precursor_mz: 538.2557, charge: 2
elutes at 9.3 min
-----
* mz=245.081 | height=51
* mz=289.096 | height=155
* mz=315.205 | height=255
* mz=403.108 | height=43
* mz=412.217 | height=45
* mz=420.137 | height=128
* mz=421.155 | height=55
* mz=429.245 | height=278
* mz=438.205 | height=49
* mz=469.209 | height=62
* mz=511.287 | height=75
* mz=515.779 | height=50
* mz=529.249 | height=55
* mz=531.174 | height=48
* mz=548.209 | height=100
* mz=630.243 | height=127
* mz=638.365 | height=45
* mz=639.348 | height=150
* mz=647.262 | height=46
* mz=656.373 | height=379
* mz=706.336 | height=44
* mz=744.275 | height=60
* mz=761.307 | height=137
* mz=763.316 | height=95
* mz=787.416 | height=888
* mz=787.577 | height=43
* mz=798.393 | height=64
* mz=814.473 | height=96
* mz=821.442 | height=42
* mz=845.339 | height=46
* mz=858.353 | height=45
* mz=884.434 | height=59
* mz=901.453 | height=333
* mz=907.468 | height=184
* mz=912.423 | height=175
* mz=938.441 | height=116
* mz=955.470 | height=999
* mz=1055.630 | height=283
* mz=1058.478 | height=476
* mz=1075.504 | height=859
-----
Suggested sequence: C[Propionamide]NMQVNPAK, high
Chemical formula: C43H74N14O14S2; Bonds covered: 6 of 8; Precursor neutral mass: 1074.497 Da
Fragment annotation: 315.21 (y3), 429.25 (y4), 656.37 (y6), 787.42 (y7), 901.45 (y8), 289.10 (b2), 420.14 (b3), 647.26 (b5), 761.31 (b6), 858.35 (b7), 412.22 (y4-NH3), 511.29 (y5-NH3), 639.35 (y6-NH3), 884.43 (y8-NH3), 403.11 (b3-NH3), 531.17 (b4-NH3), 630.24 (b5-NH3), 744.28 (b6-NH3), 529.25 (p-H2O++), 1075.50 (p)

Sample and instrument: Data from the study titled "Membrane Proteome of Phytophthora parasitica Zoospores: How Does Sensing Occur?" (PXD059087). organism=Phytophthora nicotianae. Sample conditions: material: zoospore cell body membrane fraction; time: zoospore stage; medium: V8 liquid medium, then 2% water agar for 7 days, zoospores released in water; extract: membrane-enriched (Mem-PER), SDS-PAGE gel band in-gel tryptic digest. Cleaved with trypsin. MS used: timsTOF Pro.